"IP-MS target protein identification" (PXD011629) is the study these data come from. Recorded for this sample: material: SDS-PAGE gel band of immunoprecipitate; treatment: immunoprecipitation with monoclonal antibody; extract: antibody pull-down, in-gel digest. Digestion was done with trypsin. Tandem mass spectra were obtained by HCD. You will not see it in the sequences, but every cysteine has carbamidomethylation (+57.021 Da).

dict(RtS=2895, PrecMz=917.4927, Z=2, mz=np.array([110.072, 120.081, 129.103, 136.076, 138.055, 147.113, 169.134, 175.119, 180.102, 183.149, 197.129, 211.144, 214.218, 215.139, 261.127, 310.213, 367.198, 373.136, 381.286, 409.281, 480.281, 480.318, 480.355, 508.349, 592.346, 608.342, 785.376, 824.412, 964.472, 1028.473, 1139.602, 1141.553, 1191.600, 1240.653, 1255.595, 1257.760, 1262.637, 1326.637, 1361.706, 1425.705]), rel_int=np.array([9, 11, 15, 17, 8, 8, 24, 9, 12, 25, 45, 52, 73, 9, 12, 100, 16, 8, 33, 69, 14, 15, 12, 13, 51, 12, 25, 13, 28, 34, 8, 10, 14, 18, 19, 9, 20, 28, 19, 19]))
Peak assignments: 147.113 y1 +K, 367.198 y3 +GY, 480.281 y4 +L, 608.342 y5 +Q, 824.412 y7 +SE, 1028.473 y9 +GM[Oxidation], 1141.553 y10 +L, 1255.595 y11 +N, 1326.637 y12 +A, 1425.705 y13 +V, 197.129 b2 +VP, 310.213 b3 +L, 409.281 b4 +V, 508.349 b5 +V, 129.103 y1-H2O, 964.472 y9-CH4SO, 1191.600 y11-CH4SO, 1262.637 y12-CH4SO, 1361.706 y13-CH4SO, 169.134 a2, 381.286 a4, 480.355 a5, 183.149 int PL-CO, 211.144 int PL, 480.318 int PLVVA, 136.076 Y immonium
Candidates: {"VPLVVANLGM[Oxidation]SEQLGYK": "99%"}
Calculated mass: 1832.9706 Da
Precursor mass error: +0.1 ppm
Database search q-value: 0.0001
Organism: Homo sapiens